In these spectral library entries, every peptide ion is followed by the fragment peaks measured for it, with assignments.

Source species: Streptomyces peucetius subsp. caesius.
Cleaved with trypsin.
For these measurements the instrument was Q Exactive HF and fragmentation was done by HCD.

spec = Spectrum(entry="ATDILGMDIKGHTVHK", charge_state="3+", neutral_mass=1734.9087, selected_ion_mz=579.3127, peaks=[(127.087,22),(129.102,73,"y1-H2O"),(130.086,33,"y1-NH3"),(136.076,17),(144.999,14),(145.097,52,"a2"),(147.113,36,"y1"),(155.082,47,"b2-H2O"),(156.077,29),(161.074,15),(173.092,31,"b2"),(175.120,17),(186.123,28),(187.108,32),(199.180,23),(201.124,92),(206.796,13),(214.119,13),(215.103,34),(224.218,38),(224.244,16),(227.176,13),(228.134,15),(229.118,39),(237.135,18),(266.162,55,"y2-H2O"),(270.109,100,"b3-H2O"),(284.169,59,"y2"),(288.118,78,"b3"),(301.510,36),(304.095,34,"GMD internal"),(346.142,20),(373.207,41,"a4"),(401.205,22,"b4"),(403.736,16,"y7++"),(417.180,53),(444.254,47),(484.285,14,"y4"),(600.347,55),(604.313,19,"y5-NH3"),(611.820,44,"y11++"),(612.322,54,"y11++ M+1"),(659.351,23,"y12-H2O++"),(668.364,55,"y12++"),(671.385,30),(672.378,16),(678.367,60,"y6"),(699.378,14),(724.897,19,"y13++"),(742.417,35),(743.408,15),(782.421,16,"y14++"),(782.914,18),(806.467,25,"y7"),(813.455,39),(929.511,21),(944.493,19),(1034.568,23,"y9"),(1052.560,17),(1076.513,23),(1092.234,16),(1222.642,21,"y11"),(1264.005,13)])
Certainty: 99%

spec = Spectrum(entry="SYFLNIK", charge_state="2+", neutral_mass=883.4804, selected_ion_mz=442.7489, peaks=[(70.066,12),(72.081,11),(84.045,2),(84.081,5,"K-NH3 immonium"),(86.097,26,"L/I immonium"),(87.056,13,"N immonium"),(88.040,1),(101.071,1),(102.055,2),(104.053,2),(110.072,2),(120.081,15,"F immonium"),(123.117,2),(127.087,2),(129.102,8,"y1-H2O"),(130.086,4,"y1-NH3"),(136.076,23,"Y immonium"),(143.117,1),(147.113,9,"y1"),(157.134,2),(160.076,3),(169.097,1),(169.133,2),(175.119,4),(178.086,11),(183.113,1),(185.092,2),(185.129,2),(185.165,1),(186.124,1),(187.108,12),(199.181,3),(200.139,8,"LN-CO internal"),(213.087,2),(215.103,3),(216.124,2),(223.108,100,"a2"),(227.175,2),(228.134,8,"LN internal"),(229.118,1),(233.165,6,"FL-CO internal"),(242.186,1,"y2-H2O"),(251.103,9,"b2"),(258.145,1),(260.197,7,"y2"),(261.160,7,"FL internal"),(283.143,2),(284.124,2),(298.212,1),(355.233,2),(357.215,4,"y3-NH3"),(374.240,9,"y3"),(375.201,19,"FLN internal"),(431.573,2),(460.295,3),(487.325,10,"y4"),(501.317,2),(520.816,1),(559.346,2),(578.330,1),(634.393,18,"y5"),(671.421,1),(672.430,2)])
Certainty: 99%

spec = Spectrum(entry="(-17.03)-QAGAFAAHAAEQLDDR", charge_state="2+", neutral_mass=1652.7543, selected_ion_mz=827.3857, peaks=[(116.071,5),(120.081,30,"F immonium"),(129.102,5),(136.076,6),(158.093,7,"y1-NH3"),(175.119,88,"y1"),(181.109,11,"AH-CO internal"),(209.104,18,"AH internal"),(212.104,7,"a3"),(219.115,5,"AF internal"),(224.661,9),(224.685,7),(232.141,9),(240.133,4),(262.132,5),(273.119,7,"y2-NH3"),(280.141,14,"AAH internal"),(283.140,41,"a4"),(290.146,100,"y2"),(301.514,8),(311.135,98,"b4"),(311.174,8),(351.177,8,"AAHA internal"),(405.173,14,"y3"),(427.248,6),(430.208,32,"a5"),(455.236,10),(458.204,78,"b5"),(518.256,13,"y4"),(526.315,7),(527.750,30,"y9++"),(529.240,53,"b6"),(554.307,22),(563.270,11,"y10++"),(598.784,6,"y11++"),(600.276,10,"b7"),(646.313,20,"y5"),(653.376,10),(672.317,5,"y12++"),(709.341,11,"a8"),(736.351,5,"y14++"),(737.336,26,"b8"),(765.353,6),(775.352,18,"y6"),(808.360,20),(810.459,17),(819.370,7),(846.395,61,"y7"),(852.486,5),(879.412,16,"b10"),(880.388,8),(917.432,95,"y8"),(919.427,5),(951.413,7),(985.497,5),(1008.449,9,"b11"),(1054.492,63,"y9"),(1056.510,5),(1114.915,5),(1125.531,54,"y10"),(1136.525,8,"b12"),(1196.562,36,"y11"),(1343.625,8,"y12"),(1364.626,18,"b14")])
Certainty: 99%

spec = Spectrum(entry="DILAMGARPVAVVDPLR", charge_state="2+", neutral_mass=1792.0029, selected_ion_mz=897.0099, peaks=[(129.102,3),(130.065,2),(130.097,1),(136.076,3),(141.102,1),(143.118,4),(156.522,2),(156.634,2),(157.108,2,"y1-H2O"),(158.092,3,"y1-NH3"),(159.092,4),(169.096,2),(169.133,1,"PV-CO internal"),(175.119,26,"y1"),(183.149,2,"PL-CO internal"),(197.128,1,"PV internal"),(199.181,4,"IL-CO internal"),(200.104,3),(201.124,3,"a2"),(211.144,3,"PL internal"),(216.114,1),(226.119,2),(226.154,2),(227.176,2,"IL internal"),(229.117,4,"b2"),(240.134,2),(268.167,1,"PVA internal"),(276.100,1),(284.198,1),(298.187,1),(301.505,2),(342.203,4,"b3"),(367.244,3,"y3-H2O"),(368.229,6,"y3-NH3"),(385.256,100,"y3"),(389.183,1),(401.216,1),(413.239,3,"b4"),(770.349,6),(782.359,3),(828.437,3,"b8"),(839.498,6,"y16++"),(875.482,2),(879.479,1),(880.383,2),(887.999,2,"p-H2O++"),(888.494,4,"p-NH3++"),(888.859,1),(889.393,5),(965.583,5,"y9"),(985.445,2),(991.515,1),(1025.438,5),(1232.717,3,"y12-NH3"),(1293.732,5,"b13"),(1336.786,3),(1363.750,2,"y13-NH3"),(1408.762,62,"b14"),(1508.589,1),(1590.899,1,"a16"),(1618.902,2,"b16"),(1619.913,2,"b16 M+1"),(1620.687,1),(1637.896,1)])
Certainty: 85%
Other contenders: DIIAMGARPVAVVDPLR (15%)

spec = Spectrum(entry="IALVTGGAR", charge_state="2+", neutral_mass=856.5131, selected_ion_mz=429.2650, peaks=[(69.071,2),(70.066,9),(72.082,20,"V immonium"),(74.061,8,"T immonium"),(84.045,7),(84.081,21),(86.097,100,"L/I immonium"),(87.056,3),(101.071,6),(102.056,2),(104.722,2),(110.072,29),(113.072,2),(120.081,18),(128.107,3),(129.103,17),(130.086,4),(131.118,5),(136.075,4),(143.118,3),(147.113,7),(155.118,2),(157.134,22,"a2"),(159.092,2),(166.063,2),(169.098,3),(173.129,16,"VT-CO internal"),(175.119,18,"y1"),(180.103,3),(183.113,3,"VT-H2O internal"),(185.129,36,"b2"),(185.165,11,"LV-CO internal"),(197.163,2),(200.139,2),(201.123,6,"VT internal"),(206.270,2),(207.117,2),(213.160,5,"LV internal"),(218.150,8),(220.121,3),(221.103,5),(224.769,6),(225.124,2),(242.150,7),(242.187,2),(244.140,5),(249.098,4),(253.192,4),(263.532,2),(280.661,2,"y6++"),(284.202,2),(290.146,7),(298.212,6,"b3"),(301.519,4),(360.199,8,"y4"),(363.188,6),(444.221,4,"y5-NH3"),(461.246,33,"y5"),(473.282,6),(502.225,4),(560.315,16,"y6"),(588.315,3),(673.401,12,"y7"),(744.433,5,"y8")])
Certainty: 99%

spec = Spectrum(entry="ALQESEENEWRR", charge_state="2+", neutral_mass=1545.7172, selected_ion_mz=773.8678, peaks=[(112.087,15,"R-NH3 immonium"),(129.102,13),(141.103,80),(143.118,18),(157.134,44,"a2"),(158.093,9,"y1-NH3"),(175.119,100,"y1"),(185.129,21,"b2"),(186.124,9),(197.165,13),(225.472,17),(242.151,9,"LQ internal"),(258.109,20,"QE internal"),(271.213,9),(274.188,22),(282.183,17),(288.204,36),(299.208,7),(301.506,8),(313.187,15,"b3"),(394.281,8),(402.245,7),(412.290,7),(442.231,13,"b4"),(517.300,18,"y3"),(553.256,17,"y8++"),(612.384,44),(625.344,7),(629.321,7,"y4-NH3"),(652.337,7),(664.289,9),(673.291,13,"y10-NH3++"),(681.806,23,"y10++"),(738.344,11,"y11++"),(743.358,20,"y5-NH3"),(749.435,9),(755.426,11),(756.373,8),(756.848,10),(757.350,15),(760.379,12,"y5"),(764.864,13,"p-H2O++"),(765.356,24,"p-NH3++"),(863.492,9),(872.407,14,"y6-NH3"),(890.417,7),(934.517,16),(936.508,9),(1001.442,9,"y7-NH3"),(1030.440,9,"b9"),(1049.547,9),(1088.471,35,"y8-NH3"),(1136.595,26),(1200.513,7),(1217.529,19,"y9-NH3"),(1229.589,7),(1247.615,8),(1249.672,44),(1250.658,17),(1328.538,9),(1345.580,9,"y10-NH3"),(1362.749,11),(1372.620,21,"b11"),(1390.632,20)])
Certainty: 99%